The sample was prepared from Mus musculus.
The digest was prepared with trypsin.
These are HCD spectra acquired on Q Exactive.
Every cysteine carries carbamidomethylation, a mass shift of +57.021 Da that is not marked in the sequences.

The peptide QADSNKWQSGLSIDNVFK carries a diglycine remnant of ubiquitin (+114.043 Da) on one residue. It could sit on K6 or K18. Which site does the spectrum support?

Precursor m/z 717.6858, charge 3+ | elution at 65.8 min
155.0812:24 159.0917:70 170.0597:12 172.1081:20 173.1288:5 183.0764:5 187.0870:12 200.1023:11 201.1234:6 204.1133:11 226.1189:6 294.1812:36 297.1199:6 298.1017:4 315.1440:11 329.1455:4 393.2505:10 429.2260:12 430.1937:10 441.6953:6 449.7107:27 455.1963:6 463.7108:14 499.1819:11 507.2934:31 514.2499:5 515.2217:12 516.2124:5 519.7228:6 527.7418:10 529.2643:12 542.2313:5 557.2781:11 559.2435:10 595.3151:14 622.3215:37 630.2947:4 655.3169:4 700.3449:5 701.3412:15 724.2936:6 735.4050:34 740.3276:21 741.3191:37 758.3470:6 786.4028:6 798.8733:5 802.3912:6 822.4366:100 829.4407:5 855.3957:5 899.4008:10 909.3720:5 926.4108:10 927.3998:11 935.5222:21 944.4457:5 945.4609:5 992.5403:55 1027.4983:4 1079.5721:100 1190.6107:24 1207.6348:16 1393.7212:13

The site turns out to be K6: QADSNK[+114.0429]WQSGLSIDNVFK. Looking at y7 at 822.4366, y9 at 992.5403 and y10 at 1079.5721, the match is with K6, not with K18.

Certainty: 0.99
Fragment ions:
W immonium: 159.0917
a2: 172.1081
internal-LS-CO: 173.1288
b2-NH3: 183.0764
b2: 200.1023
internal-LS: 201.1234
y2: 294.1812
b3-H2O: 297.1199
b3-NH3: 298.1017
internal-WQ: 315.1440
internal-DNV: 329.1455
y3: 393.2505
internal-K[+114.0429]W: 429.2260
internal-SIDN: 430.1937
b7-H2O^2: 463.7108
b5-NH3: 499.1819
y4: 507.2934
b8-H2O^2: 527.7418
y11-H2O^2: 595.3151
y5: 622.3215
y6: 735.4050
b6-H2O: 740.3276
b6-NH3: 741.3191
b6: 758.3470
y7: 822.4366
b7-H2O: 926.4108
b7-NH3: 927.3998
y8: 935.5222
y9: 992.5403
y10: 1079.5721
y11-NH3: 1190.6107
y11: 1207.6348
y12: 1393.7212